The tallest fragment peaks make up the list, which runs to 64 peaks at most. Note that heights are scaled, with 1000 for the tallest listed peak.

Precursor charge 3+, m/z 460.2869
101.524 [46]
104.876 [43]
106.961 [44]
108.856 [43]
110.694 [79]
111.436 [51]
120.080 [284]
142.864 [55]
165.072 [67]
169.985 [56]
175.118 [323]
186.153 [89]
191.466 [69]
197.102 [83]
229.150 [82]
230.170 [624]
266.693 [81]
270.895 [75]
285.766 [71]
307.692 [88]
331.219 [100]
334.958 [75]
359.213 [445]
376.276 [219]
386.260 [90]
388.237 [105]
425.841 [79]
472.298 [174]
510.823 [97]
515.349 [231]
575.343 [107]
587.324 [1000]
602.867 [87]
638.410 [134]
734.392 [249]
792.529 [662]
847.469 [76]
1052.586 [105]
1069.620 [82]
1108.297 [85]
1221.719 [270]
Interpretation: [TMT6plex]-ELDFIK[TMT6plex]R - 0.99
Theoretical neutral mass: 1377.8386 Da
Matched intensity: 65%
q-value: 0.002
From protein: Neurabin-1 (PPP1R9A, A0A8C0NJZ4)
Order not shown by the fragments: none
Matched peaks: 175.118 y1+ | 266.693 y2++ | 792.529 y4+ | 510.823 y6++ | 359.213 b1+ | 472.298 b2+ | 587.324 b3+ | 734.392 b4+ | 847.469 b5+ | 602.867 b6++ | 515.349 y2-NH3+ | 331.219 a1+ | 120.080 immonium F | 230.170 cleaved tag

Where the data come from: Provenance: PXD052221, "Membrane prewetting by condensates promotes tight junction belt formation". The origin of the sample is Canis lupus familiaris. The sample: strain: MDCK-II. The protease used was trypsin. Instrument for these spectra: Orbitrap Fusion Lumos.